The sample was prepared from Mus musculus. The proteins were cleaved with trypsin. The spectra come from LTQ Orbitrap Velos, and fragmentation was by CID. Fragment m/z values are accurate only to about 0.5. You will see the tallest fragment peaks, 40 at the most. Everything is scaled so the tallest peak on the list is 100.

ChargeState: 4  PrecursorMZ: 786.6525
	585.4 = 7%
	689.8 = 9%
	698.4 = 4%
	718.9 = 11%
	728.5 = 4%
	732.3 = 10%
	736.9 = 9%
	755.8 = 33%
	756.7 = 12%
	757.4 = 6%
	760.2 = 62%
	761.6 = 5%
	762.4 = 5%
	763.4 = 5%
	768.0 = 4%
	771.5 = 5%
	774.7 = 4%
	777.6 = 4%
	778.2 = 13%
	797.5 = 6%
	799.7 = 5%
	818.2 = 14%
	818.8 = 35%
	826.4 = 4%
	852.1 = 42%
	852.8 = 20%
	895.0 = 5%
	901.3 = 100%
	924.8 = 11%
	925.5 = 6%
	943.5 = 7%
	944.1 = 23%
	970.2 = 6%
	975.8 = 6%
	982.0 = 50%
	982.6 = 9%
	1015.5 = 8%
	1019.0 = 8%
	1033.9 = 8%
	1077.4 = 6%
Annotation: 585.4 y5, 698.4 y6, 797.5 y7, 1033.9 y19++, 689.8 y19+++, 818.2 y23+++, 924.8 y26+++, 982.0 y28+++, 732.3 b8-NH3
Shortlist:
1. VTN[Deamidated]GAFTGEISPGMIKDLGATWVVLGHSER	35%
2. VTNGAFTGEISPGMIKDLGATWVVLGHSER with an M+1 precursor	10%
The 1 Da shift has two readings: isotope or deamidation.
Neutral mass: 3142.581 Da